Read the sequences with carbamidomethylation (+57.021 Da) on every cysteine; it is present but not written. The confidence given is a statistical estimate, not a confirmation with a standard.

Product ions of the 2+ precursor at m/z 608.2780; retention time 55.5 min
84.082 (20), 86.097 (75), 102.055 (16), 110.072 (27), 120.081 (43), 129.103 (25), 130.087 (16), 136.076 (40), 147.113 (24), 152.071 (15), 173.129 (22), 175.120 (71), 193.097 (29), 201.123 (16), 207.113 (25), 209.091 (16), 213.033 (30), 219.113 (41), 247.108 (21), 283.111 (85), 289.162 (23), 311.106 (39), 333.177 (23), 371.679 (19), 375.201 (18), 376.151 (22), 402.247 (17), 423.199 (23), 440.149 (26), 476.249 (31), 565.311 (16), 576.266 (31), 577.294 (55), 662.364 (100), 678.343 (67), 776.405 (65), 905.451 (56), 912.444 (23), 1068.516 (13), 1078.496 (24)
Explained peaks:
y1 175.120
y2 289.162
y3 402.247
y4 565.311
y5 662.364
y6 776.405
y7 905.451
y8 1068.516
b2 311.106
b3 440.149
b2-CH4SO 247.108
b3-CH4SO 376.151
a2 283.111
immonium L/I 86.097
immonium E 102.055
immonium Y 136.076
Proposed sequence: M[Oxidation]YENPYINR
Reliability: 99%
Modified residues: oxidation on M1
Precursor mass error: +2.0 ppm
Share of listed intensity explained: 51%
Cleavages seen: 8 of 8
Source protein: Probable NADH dehydrogenase [ubiquinone] 1 alpha subcomplex subunit 5 (ndua-5, Q18359)
Position in protein: 19-27
Taxon: Caenorhabditis elegans

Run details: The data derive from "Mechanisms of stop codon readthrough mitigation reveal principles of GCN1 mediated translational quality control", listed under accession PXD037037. Species listed for the study: Caenorhabditis elegans and Homo sapiens. Enzyme used for proteolysis: trypsin. The instrument was Q Exactive HF, and the fragmentation method was HCD.